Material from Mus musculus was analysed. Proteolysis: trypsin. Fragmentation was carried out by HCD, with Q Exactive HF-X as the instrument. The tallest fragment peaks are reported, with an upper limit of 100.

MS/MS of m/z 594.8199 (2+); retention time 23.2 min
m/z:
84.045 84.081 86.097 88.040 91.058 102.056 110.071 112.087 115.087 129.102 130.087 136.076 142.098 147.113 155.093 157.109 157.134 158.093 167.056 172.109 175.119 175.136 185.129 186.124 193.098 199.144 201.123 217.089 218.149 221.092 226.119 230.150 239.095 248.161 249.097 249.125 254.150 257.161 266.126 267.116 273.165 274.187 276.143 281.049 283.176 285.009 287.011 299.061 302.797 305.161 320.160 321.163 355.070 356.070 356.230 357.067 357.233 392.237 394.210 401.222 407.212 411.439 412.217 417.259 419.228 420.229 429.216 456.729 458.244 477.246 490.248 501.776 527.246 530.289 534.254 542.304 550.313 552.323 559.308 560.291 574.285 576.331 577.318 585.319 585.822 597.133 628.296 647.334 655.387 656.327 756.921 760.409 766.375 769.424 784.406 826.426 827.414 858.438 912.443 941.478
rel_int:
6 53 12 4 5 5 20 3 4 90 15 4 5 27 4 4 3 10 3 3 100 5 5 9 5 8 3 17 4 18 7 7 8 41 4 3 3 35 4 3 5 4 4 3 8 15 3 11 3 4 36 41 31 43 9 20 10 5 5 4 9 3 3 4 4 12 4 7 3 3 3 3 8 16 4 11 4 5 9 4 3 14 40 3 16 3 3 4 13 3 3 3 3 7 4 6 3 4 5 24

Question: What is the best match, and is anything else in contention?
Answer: {"SRNALLNGDTK": "99%"}

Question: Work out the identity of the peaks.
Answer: imm. K-NH3 84.08, imm. L/I 86.10, imm. D 88.04, imm. R-NH3 112.09, y1-H2O 129.10, y1-NH3 130.09, y1 147.11, y2-H2O 230.15, y2 248.16, a4 401.22, b4 429.22, y5 534.25, b5 542.30, precursor-H2O^2 585.82, y6 647.33, b6 655.39, y7 760.41, b7 769.42, b9 941.48

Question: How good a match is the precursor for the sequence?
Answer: Calculated m/z: 594.8202; error: -0.5 ppm.